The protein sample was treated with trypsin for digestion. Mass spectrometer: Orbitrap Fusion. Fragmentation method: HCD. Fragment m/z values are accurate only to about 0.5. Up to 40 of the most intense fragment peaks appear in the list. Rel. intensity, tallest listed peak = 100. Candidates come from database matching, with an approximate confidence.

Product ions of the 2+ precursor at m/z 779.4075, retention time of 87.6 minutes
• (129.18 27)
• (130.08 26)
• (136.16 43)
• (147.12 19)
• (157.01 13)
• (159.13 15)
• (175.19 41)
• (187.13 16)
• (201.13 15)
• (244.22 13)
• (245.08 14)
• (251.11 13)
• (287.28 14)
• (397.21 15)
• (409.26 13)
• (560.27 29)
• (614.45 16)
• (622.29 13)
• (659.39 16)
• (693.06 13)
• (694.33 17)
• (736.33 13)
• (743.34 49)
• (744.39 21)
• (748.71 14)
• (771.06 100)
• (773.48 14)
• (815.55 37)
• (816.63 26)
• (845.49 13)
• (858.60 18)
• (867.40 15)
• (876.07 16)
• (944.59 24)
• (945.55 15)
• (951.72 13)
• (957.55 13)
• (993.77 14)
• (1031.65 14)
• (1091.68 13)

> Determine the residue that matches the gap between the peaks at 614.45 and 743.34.
Observed difference: 128.89. Matching residue: glutamate (E). Residue mass: 129.04.

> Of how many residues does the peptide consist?
It contains 12 residues.

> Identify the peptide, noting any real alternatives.
RFIALVDEFYER
P(correct): 0.99

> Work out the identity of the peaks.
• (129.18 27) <a(1)>
• (130.08 26) <?>
• (136.16 43) <immonium Y>
• (147.12 19) <?>
• (157.01 13) <?>
• (159.13 15) <?>
• (175.19 41) <y(1)>
• (187.13 16) <?>
• (201.13 15) <?>
• (244.22 13) <?>
• (245.08 14) <?>
• (251.11 13) <?>
• (287.28 14) <b(2)-NH3 or y(2)-NH3>
• (397.21 15) <?>
• (409.26 13) <?>
• (560.27 29) <?>
• (614.45 16) <y(4)>
• (622.29 13) <?>
• (659.39 16) <?>
• (693.06 13) <?>
• (694.33 17) <?>
• (736.33 13) <?>
• (743.34 49) <y(5)>
• (744.39 21) <y(5) iso1>
• (748.71 14) <?>
• (771.06 100) <?>
• (773.48 14) <?>
• (815.55 37) <b(7)>
• (816.63 26) <?>
• (845.49 13) <?>
• (858.60 18) <?>
• (867.40 15) <?>
• (876.07 16) <?>
• (944.59 24) <b(8)>
• (945.55 15) <b(8) iso1>
• (951.72 13) <?>
• (957.55 13) <y(7)>
• (993.77 14) <?>
• (1031.65 14) <?>
• (1091.68 13) <b(9)>

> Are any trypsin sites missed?
1, located after R1.

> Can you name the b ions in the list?
b7, b8 and b9.